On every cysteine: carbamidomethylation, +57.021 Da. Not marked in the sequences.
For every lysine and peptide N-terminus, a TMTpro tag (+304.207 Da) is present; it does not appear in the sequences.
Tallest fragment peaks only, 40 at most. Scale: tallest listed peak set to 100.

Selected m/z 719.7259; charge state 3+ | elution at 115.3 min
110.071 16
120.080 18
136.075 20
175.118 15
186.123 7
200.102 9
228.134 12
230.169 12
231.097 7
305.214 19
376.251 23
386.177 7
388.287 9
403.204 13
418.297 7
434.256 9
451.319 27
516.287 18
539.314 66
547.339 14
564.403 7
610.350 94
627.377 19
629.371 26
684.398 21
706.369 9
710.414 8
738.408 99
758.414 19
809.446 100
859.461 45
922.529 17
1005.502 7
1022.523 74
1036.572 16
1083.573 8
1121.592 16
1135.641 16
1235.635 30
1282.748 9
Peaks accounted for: {"imm. Y": 136.075, "y1+": 175.118, "int(AQ)": 200.102, "int(LN)": 228.134, "int(TE)": 231.097, "cleaved tag": 305.214, "b1+": 376.251, "y3-NH3+": 386.177, "y3+": 403.204, "y4+": 516.287, "b2+": 539.314, "b3+": 610.350, "y5+": 629.371, "a4+": 710.414, "b4+": 738.408, "y6+": 758.414, "b5+": 809.446, "y7+": 859.461, "b6+": 922.529, "y8-NH3+": 1005.502, "y8+": 1022.523, "b7+": 1036.572, "y9+": 1121.592, "b8+": 1135.641, "y10+": 1235.635}
Top hit: AYAQALNVYTELLNNR (confidence 99%)
Mods: only the fixed ones | Chemical formula: C90[13C]7H154N24[15N]2O29 | Calculated mass: 2156.1551 Da | Mass error: +0.4 ppm | From protein: Small ribosomal subunit protein mS39 (Ptcd3, Q14C51) | Protein positions: 270-285 | Neutral mass: 2156.156 Da | Order not fixed by the main ion series: none

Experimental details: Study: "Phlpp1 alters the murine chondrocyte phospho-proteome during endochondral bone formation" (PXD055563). Source organism: Mus musculus. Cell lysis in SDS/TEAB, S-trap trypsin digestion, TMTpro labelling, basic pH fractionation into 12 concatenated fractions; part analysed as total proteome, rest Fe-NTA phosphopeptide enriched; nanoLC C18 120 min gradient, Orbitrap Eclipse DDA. The sample: material: chondrocytes; extract: total protein (unenriched); fraction: 02. Protease used: trypsin.